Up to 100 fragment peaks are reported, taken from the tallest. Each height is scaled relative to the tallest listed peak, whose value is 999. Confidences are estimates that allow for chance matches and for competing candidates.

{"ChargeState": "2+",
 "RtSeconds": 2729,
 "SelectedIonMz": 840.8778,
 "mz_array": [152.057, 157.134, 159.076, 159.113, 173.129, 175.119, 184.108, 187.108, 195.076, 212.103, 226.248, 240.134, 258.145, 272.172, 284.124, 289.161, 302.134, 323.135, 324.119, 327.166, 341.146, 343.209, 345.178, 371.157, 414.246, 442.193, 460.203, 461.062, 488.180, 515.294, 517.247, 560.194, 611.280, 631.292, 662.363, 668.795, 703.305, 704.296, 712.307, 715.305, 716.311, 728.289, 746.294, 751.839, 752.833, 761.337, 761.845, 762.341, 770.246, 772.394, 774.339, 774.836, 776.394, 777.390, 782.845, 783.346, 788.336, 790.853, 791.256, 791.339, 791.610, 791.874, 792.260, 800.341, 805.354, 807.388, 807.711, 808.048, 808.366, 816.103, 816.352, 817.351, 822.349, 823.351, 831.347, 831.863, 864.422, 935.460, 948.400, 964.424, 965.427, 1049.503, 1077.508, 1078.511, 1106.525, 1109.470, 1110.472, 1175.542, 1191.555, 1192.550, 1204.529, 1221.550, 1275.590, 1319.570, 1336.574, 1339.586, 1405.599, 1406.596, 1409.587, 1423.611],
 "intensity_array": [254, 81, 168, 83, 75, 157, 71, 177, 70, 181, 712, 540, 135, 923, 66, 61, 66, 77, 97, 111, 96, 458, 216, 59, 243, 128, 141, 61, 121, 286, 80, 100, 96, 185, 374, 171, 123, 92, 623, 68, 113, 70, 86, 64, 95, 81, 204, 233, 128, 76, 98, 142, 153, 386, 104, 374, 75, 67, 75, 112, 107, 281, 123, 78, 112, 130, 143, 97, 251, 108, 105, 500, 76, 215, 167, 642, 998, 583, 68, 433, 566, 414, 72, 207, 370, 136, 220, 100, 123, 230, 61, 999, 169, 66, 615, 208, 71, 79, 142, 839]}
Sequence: ASVSDN(+0.98)GNASDFTAAPR
Estimated confidence: 0.99
Competing matches: none close
PTMs: deamidation on N6
Elemental formula: C68H105N21O29
Mass error: +1.4 ppm
Bonds covered: 16 of 16
Protein match: Vesicle-associated protein 1-2 (PVA12, Q9SHC8)
Protein positions: 146-162
Organism: Arabidopsis thaliana
Observed mass: 1679.741 Da
Identified fragments: 159.076 = b2, 159.113 = internal SV-CO, 175.119 = y1, 187.108 = internal SV, 240.134 = b3-H2O, 258.145 = b3, 272.172 = y2, 284.124 = internal VSD-H2O, 302.134 = internal VSD, 327.166 = b4-H2O, 343.209 = y3, 345.178 = b4, 414.246 = y4, 442.193 = b5-H2O, 460.203 = b5, 515.294 = y5, 611.280 = y12(2+), 662.363 = y6, 668.795 = y13(2+), 703.305 = y14-H2O(2+), 712.307 = y14(2+), 728.289 = b8-H2O, 746.294 = b8, 752.833 = y15-H2O(2+), 761.845 = y15(2+), 762.341 = y15(2+)+i, 777.390 = y7, 805.354 = y16(2+), 864.422 = y8, 935.460 = y9, 1049.503 = y10, 1106.525 = y11, 1204.529 = y12-NH3, 1221.550 = y12, 1336.574 = y13, 1405.599 = y14-H2O, 1406.596 = y14-NH3, 1409.587 = b15, 1423.611 = y14

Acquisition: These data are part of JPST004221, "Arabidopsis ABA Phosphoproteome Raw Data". This one is from Arabidopsis thaliana. Sample conditions: strain: Col-0; genotype: wild type; material: root; treatment: abscisic acid (ABA); dose: 50 µM; time: 0 min; extract: phosphopeptide enrichment (HAMMOC). Enzyme used for proteolysis: trypsin. MS2 spectra: HCD, acquired on Q Exactive.